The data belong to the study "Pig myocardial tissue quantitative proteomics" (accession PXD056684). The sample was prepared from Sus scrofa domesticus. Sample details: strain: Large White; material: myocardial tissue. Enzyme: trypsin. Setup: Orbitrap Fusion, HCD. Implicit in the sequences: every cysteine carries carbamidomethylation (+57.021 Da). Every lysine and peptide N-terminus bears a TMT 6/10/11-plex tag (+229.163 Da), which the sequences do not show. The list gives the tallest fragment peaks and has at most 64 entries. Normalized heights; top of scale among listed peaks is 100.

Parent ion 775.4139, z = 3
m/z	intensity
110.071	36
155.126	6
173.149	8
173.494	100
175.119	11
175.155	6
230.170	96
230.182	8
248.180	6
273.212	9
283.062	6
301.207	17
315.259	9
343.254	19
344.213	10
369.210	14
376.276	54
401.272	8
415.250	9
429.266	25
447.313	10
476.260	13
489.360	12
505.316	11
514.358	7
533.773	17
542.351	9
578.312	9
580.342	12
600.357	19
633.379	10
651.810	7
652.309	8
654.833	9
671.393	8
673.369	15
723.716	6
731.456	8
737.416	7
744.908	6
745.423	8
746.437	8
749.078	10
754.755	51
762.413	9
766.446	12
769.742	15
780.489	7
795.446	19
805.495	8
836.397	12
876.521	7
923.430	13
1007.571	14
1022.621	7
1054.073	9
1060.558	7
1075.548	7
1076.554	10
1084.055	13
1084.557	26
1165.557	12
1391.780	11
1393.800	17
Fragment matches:
175.12	y1 +R
780.49	y4 +TFK
1022.62	y6 +LE
580.34	y7²⁺ +H
344.21	b1 +N
415.25	b2 +A
578.31	b3 +Y
836.40	b5 +EE
923.43	b6 +S
1165.56	b8 +LE
651.81	b9²⁺ +H
769.74	parent-NH3³⁺
110.07	imm H
230.17	cleaved tag
652.31	b9²⁺+i
Hits:
1. NAYEESLEHLETFKR, secure
Modified residues: only the fixed ones; Molecular formula: C98[13C]8H164N24[15N]2O32; Calculated monoisotopic mass: 2323.2214 Da; Share of listed intensity explained: 27%; Bonds covered: 9 of 14; Measured neutral mass: 2323.220 Da; Order not shown by the fragments: L7-E8, L10-E11, T12-K14
Likely co-fragmented peptide: AQLEFNQIK [z=2] - y1 376.28, b2 429.27, y2 489.36, b3 542.35, b4 671.39, y4 731.46, y6 1007.57, b7 1060.56